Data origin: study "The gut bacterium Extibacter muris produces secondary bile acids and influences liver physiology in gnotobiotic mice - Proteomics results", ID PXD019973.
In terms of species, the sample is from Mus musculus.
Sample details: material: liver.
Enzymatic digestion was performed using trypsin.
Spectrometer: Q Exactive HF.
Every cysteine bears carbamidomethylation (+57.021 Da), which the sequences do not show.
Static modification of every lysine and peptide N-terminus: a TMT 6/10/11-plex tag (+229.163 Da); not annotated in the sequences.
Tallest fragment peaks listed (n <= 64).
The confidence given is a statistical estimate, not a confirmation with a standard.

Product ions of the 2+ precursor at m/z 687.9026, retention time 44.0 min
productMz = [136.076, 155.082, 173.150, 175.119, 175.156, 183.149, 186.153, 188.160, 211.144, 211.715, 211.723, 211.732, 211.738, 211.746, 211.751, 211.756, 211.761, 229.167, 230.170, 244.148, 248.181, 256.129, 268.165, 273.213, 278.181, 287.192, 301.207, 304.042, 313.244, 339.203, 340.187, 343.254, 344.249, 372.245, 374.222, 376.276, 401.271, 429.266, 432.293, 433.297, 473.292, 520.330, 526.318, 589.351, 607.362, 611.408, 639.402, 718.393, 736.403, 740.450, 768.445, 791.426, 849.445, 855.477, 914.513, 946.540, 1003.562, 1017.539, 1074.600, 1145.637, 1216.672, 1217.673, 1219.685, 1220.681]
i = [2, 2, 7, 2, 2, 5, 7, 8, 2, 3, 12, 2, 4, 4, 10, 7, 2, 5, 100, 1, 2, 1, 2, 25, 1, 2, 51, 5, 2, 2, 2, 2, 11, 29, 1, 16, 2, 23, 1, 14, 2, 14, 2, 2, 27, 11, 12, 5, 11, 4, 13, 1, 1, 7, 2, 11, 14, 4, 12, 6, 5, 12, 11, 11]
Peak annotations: {"230.170": "intact tag", "301.207": "b1", "372.245": "b2", "607.362": "y4", "273.213": "a1", "429.266": "b3", "376.276": "y1", "433.297": "y2", "520.330": "y3", "1003.562": "y8", "768.445": "b6", "639.402": "b5", "1074.600": "y9", "946.540": "y7", "344.249": "a2", "736.403": "y5", "611.408": "a5", "855.477": "b7", "183.149": "PL-28 internal", "718.393": "y5-18", "740.450": "a6", "155.082": "GP internal", "340.187": "PLE internal", "339.203": "AGPL internal", "268.165": "GPL internal", "526.318": "b4", "589.351": "y4-18", "211.144": "PL internal", "401.271": "a3"}
Potential peptides:
- AAGPLESSGK, confident, 99%
Mods: only the fixed ones; Elemental formula: C54[13C]8H105N13[15N]2O19; Monoisotopic mass: 1373.7920 Da; Precursor mass error: -1.0 ppm; Explained intensity: 74%; Observed mass: 1373.791 Da; Order taken from the database: none